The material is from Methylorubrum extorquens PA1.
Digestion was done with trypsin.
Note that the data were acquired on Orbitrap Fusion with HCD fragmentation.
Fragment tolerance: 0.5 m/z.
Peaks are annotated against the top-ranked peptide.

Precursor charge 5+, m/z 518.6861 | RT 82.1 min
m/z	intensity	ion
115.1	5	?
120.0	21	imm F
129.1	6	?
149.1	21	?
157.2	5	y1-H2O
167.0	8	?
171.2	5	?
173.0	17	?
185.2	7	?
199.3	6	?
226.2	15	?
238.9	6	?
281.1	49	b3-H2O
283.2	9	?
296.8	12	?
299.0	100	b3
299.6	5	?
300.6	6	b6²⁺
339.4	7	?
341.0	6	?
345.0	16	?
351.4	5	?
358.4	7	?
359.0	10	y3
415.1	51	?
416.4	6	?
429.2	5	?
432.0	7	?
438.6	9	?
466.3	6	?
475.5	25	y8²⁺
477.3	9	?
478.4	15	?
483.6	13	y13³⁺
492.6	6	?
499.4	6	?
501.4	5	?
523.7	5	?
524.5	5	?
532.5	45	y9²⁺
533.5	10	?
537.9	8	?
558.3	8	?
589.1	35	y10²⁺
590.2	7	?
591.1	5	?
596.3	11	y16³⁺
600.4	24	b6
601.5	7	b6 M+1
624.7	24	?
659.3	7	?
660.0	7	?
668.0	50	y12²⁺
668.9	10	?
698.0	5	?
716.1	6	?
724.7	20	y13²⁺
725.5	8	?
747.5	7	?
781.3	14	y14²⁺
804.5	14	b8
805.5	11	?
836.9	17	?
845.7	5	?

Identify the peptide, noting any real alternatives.
ARAEGDFGPQILSALNSLRPHLAR
Probability: 99%
Alternative assignments: n/a

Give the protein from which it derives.
Helix-turn-helix transcriptional regulator (BK022_20760, A0A1S1P3R0), residues 158 to 181; the same sequence is also encoded elsewhere (other genes: 1).

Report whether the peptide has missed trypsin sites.
1, on the C-terminal side of R2.

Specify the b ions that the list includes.
b3, b6 and b8.